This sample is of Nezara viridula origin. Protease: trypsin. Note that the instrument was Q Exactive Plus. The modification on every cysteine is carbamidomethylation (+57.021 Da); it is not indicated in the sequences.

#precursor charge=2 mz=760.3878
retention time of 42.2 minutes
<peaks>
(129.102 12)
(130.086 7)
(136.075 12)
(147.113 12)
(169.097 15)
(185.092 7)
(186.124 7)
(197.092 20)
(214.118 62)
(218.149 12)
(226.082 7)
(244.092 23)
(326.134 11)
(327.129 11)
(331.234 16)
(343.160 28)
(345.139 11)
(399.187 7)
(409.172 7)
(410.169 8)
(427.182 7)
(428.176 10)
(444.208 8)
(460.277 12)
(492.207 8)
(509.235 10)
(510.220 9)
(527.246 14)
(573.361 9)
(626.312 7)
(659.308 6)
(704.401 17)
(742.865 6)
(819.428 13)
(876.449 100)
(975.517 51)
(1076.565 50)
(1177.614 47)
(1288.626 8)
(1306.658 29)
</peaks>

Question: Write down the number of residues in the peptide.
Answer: 14 residues long.

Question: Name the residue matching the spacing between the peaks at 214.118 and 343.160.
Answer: Delta = 129.042; match: glutamate (E) (residue mass 129.043).

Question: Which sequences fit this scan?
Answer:
- VNETTVGDMLELAK	99%

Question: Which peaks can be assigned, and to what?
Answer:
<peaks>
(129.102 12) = y1-H2O
(130.086 7) = y1-NH3
(136.075 12) = none
(147.113 12) = y1
(169.097 15) = none
(185.092 7) = none
(186.124 7) = a2
(197.092 20) = b2-NH3
(214.118 62) = b2
(218.149 12) = y2
(226.082 7) = internal NE-H2O
(244.092 23) = internal NE
(326.134 11) = b3-NH3
(327.129 11) = internal NET-H2O
(331.234 16) = y3
(343.160 28) = b3
(345.139 11) = internal NET
(399.187 7) = none
(409.172 7) = none
(410.169 8) = none
(427.182 7) = b4-NH3
(428.176 10) = none
(444.208 8) = b4
(460.277 12) = y4
(492.207 8) = none
(509.235 10) = none
(510.220 9) = none
(527.246 14) = b5-H2O
(573.361 9) = y5
(626.312 7) = b6-H2O
(659.308 6) = none
(704.401 17) = y6
(742.865 6) = none
(819.428 13) = y7
(876.449 100) = y8
(975.517 51) = y9
(1076.565 50) = y10
(1177.614 47) = y11
(1288.626 8) = none
(1306.658 29) = y12
</peaks>

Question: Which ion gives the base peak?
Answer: At m/z 876.449: y8, corresponding to the last 8 residues (GDMLELAK), charge 1+.

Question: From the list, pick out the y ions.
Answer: y1, y2, y3, y4, y5, y6, y7, y8, y9, y10, y11 and y12.